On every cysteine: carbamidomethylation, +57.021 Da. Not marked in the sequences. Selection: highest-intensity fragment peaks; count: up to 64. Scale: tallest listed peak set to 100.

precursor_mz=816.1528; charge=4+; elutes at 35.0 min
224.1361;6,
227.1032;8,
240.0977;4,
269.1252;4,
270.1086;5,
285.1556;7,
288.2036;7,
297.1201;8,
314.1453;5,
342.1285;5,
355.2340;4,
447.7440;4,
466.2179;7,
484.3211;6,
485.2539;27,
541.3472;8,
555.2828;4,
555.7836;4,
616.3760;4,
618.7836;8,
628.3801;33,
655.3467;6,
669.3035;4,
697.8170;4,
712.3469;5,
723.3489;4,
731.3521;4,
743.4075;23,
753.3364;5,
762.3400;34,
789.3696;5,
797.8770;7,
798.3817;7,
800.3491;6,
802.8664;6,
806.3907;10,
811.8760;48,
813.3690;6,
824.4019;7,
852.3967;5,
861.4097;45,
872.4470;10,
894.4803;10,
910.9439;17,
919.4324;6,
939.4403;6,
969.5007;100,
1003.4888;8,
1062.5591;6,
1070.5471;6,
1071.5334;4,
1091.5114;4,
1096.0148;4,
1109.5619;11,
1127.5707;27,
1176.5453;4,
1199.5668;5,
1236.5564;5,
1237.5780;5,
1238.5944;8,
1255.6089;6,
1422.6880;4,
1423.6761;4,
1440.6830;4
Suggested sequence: no peptide assigned
Precursor neutral mass: 3260.582 Da

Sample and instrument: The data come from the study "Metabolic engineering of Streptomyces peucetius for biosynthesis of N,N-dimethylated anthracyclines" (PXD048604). Derived from Streptomyces peucetius subsp. caesius. Proteins were proteolysed with trypsin. Measured on Q Exactive HF (HCD).